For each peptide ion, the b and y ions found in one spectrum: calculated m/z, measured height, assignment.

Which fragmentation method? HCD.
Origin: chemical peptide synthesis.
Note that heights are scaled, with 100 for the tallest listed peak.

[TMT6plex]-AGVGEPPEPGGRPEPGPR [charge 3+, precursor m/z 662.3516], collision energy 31
966.509;29 b8+
905.968;2 b17++
842.924;10 y17++
814.413;2 y16++
780.404;64 b14++
764.879;8 y15++
671.847;100 y13++
667.357;11 b12++
652.341;6 y6+
643.361;65 b5+
514.319;2 b4+
510.273;83 y10++
457.297;5 b3+
426.246;40 y4+
358.229;2 b2+
301.207;7 b1+
175.119;6 y1+

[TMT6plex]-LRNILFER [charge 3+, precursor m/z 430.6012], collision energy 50
791.441;4 y6+
726.482;2 b4+
677.398;4 y5+
613.398;5 b3+
564.314;14 y4+
499.355;4 b2+
451.230;23 y3+
363.745;5 b4++
343.254;35 b1+
307.203;39 b3++
304.162;13 y2+
250.181;42 b2++
175.119;100 y1+

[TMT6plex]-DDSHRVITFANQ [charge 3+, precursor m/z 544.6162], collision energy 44
939.485;1 b6+
743.386;3 b11++
686.365;6 b10++
684.315;13 b4+
650.846;16 b9++
577.312;33 b8++
547.256;18 b3+
526.788;31 b7++
470.246;37 b6++
460.224;69 b2+
420.712;100 b5++
345.197;30 b1+
342.661;10 b4++
261.119;9 y2+
147.076;57 y1+

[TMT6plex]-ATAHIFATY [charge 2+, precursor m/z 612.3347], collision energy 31
941.541;2 b7+
870.503;4 b6+
723.435;14 b5+
610.351;68 b4+
521.798;4 b8++
473.292;30 b3+
471.274;20 b7++
435.755;30 b6++
402.255;2 b2+
362.221;52 b5++
305.679;100 b4++
301.207;1 b1+
283.129;9 y2+
182.081;3 y1+

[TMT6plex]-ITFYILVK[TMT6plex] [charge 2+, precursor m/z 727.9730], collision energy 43
1112.692;12 y7+
1011.644;9 y6+
980.602;18 b6+
867.518;28 b5+
864.576;14 y5+
754.434;61 b4+
701.512;21 y4+
591.370;42 b3+
588.428;44 y3+
475.344;37 y2+
444.302;36 b2+
376.276;100 y1+
343.254;87 b1+